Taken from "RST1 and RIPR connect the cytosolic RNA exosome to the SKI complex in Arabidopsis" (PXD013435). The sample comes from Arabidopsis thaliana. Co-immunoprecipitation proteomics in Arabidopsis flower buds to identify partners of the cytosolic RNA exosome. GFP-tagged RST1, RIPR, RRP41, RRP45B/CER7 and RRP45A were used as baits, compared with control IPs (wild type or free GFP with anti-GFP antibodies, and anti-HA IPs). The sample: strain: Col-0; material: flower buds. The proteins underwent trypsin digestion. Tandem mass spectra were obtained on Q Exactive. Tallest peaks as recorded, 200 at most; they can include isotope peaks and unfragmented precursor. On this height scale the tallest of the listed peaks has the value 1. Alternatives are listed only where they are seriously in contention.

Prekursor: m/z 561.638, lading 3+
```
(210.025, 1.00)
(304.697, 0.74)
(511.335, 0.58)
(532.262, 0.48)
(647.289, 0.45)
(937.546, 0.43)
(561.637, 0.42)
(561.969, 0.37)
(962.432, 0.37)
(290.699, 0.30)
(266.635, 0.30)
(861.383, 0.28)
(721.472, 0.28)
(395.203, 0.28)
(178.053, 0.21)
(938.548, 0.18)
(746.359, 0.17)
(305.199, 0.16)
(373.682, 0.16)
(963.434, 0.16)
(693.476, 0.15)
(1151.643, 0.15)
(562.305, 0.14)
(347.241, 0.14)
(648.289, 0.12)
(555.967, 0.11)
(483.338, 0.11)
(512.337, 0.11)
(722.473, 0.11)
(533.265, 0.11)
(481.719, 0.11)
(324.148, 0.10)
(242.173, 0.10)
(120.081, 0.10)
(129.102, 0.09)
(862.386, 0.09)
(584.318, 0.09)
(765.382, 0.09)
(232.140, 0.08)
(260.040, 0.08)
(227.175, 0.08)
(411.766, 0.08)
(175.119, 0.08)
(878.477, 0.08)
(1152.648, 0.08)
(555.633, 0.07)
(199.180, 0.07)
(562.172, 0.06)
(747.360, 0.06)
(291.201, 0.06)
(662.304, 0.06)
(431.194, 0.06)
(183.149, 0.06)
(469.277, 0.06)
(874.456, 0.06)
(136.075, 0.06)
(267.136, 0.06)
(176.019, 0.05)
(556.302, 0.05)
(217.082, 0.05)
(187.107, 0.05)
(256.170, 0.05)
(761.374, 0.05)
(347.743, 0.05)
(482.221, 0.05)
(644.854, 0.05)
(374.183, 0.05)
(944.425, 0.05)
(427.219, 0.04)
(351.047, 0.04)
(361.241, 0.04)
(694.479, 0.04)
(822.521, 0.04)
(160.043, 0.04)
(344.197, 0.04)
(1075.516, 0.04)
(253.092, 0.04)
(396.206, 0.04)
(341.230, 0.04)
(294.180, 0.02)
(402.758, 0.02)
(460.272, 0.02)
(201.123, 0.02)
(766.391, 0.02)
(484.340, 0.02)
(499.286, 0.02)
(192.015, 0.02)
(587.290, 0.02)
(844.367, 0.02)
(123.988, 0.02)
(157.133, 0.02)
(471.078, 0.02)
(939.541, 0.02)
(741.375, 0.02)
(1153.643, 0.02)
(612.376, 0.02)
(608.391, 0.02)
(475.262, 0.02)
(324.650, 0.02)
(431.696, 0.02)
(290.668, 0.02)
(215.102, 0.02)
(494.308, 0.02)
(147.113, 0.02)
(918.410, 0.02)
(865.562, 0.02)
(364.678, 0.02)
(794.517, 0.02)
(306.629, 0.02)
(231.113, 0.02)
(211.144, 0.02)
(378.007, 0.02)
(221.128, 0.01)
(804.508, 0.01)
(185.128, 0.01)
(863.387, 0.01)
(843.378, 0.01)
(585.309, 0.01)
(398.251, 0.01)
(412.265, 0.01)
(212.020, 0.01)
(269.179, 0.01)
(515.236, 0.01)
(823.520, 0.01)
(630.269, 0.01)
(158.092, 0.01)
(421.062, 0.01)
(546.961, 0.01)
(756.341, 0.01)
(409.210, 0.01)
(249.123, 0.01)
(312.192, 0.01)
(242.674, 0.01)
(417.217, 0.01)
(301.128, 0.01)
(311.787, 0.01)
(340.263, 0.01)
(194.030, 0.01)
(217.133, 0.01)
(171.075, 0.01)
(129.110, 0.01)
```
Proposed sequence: ALRGLPITDVDHYGR (confidence 0.99)
Modified residues: none; Chemical formula: C74H119N23O22; Matched intensity: 72%; Bonds covered: 13 of 14
Fragment assignments: 304.697 -> b6(2+) | 511.335 -> b5 | 532.262 -> y4 | 647.289 -> y5 | 937.546 -> b9 | 561.637 -> p(3+) | 561.969 -> p(3+) M+1 | 962.432 -> y8 | 266.635 -> y4(2+) | 861.383 -> y7 | 721.472 -> b7 | 395.203 -> y3 | 938.548 -> b9 M+1 | 746.359 -> y6 | 305.199 -> b6(2+) M+1 | 373.682 -> y6(2+) | 963.434 -> y8 M+1 | 693.476 -> a7 | 1151.643 -> b11 | 562.305 -> p(3+) M+2 | 648.289 -> y5 M+1 | 555.967 -> p-17(3+) | 483.338 -> a5 | 512.337 -> b5 M+1 | 722.473 -> b7 M+1 | 533.265 -> y4 M+1 | 481.719 -> y8(2+) | 324.148 -> y5(2+) | 862.386 -> y7 M+1 | 232.140 -> y2 | 411.766 -> b8(2+) | 175.119 -> y1 | 1152.648 -> b11 M+1 | 555.633 -> p-18(3+) | 747.360 -> y6 M+1 | 431.194 -> y7(2+) | 183.149 -> internal LP-28 | 469.277 -> b9(2+) | 136.075 -> Y immonium | 267.136 -> y4(2+) M+1 | 556.302 -> p-17(3+) M+1 | 217.082 -> internal TD | 187.107 -> internal DV-28 | 256.170 -> b5(2+) | 482.221 -> y8(2+) M+1 | 644.854 -> b12(2+) | 374.183 -> y6(2+) M+1 | 944.425 -> y8-18 | 427.219 -> internal PITD | 361.241 -> b7(2+) | 694.479 -> a7 M+1 | 822.521 -> b8 | 1075.516 -> y9 | 253.092 -> internal DH | 396.206 -> y3 M+1 | 341.230 -> b3 | 294.180 -> internal PIT-18 | 402.758 -> b8-18(2+) | 460.272 -> b9-18(2+) | 484.340 -> a5 M+1 | 157.133 -> a2 | 741.375 -> y13-17(2+) | 1153.643 -> b11 M+2 | 608.391 -> b6 | 324.650 -> y5(2+) M+1 | 431.696 -> y7(2+) M+1 | 215.102 -> internal DV | 494.308 -> b5-17 | 364.678 -> y6-18(2+) | 211.144 -> internal LP | 804.508 -> b8-18 | 185.128 -> b2 | 863.387 -> y7 M+2 | 843.378 -> y7-18 | 398.251 -> b4 | 412.265 -> b8(2+) M+1 | 515.236 -> y4-17 | 823.520 -> b8 M+1 | 630.269 -> y5-17 | 158.092 -> y1-17 | 312.192 -> internal PIT | 301.128 -> internal HY